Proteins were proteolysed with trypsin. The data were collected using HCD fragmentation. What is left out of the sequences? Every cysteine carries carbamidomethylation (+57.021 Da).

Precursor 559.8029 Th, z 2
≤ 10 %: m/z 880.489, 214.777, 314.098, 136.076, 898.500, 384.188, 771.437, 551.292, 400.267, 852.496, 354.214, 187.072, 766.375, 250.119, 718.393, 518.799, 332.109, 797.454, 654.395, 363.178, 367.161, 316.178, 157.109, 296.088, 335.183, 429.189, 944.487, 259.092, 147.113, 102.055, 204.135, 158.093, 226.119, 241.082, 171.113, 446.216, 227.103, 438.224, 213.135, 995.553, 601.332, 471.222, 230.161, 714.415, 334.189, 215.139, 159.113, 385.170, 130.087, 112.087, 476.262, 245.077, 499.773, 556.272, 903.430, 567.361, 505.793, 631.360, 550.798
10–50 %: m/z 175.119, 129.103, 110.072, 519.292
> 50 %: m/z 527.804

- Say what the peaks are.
  y(1) 175.12, y(5) 601.33, y(6) 714.42, b(5) 631.36, b(6) 718.39, b(8) 944.49, y(1)-H2O 157.11, y(1)-NH3 158.09, y(3)-NH3 384.19, y(4)-NH3 471.22, y(7)-CH4SO 797.45, y(8)-CH4SO 898.50, b(5)-CH4SO 567.36, b(6)-CH4SO 654.40, b(8)-CH4SO 880.49, a(2) 230.16, p-CH4SO^2 527.80, p-H2O^2 550.80, p-NH3^2 551.29, imm E 102.06, imm R-NH3 112.09

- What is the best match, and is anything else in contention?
  1. RTM[+15.9949]IISPER (prob. 0.99)

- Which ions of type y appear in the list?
  y1, y5 and y6.

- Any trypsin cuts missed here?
  The count is 1, after R1.

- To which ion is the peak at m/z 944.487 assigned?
  m/z: 944.487 | Ion: b(8) | Description: the first 8 residues (RTMIISPE), charge 1+

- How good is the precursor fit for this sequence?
  Referenced to the computed m/z of 559.8030, the error is -0.1 ppm.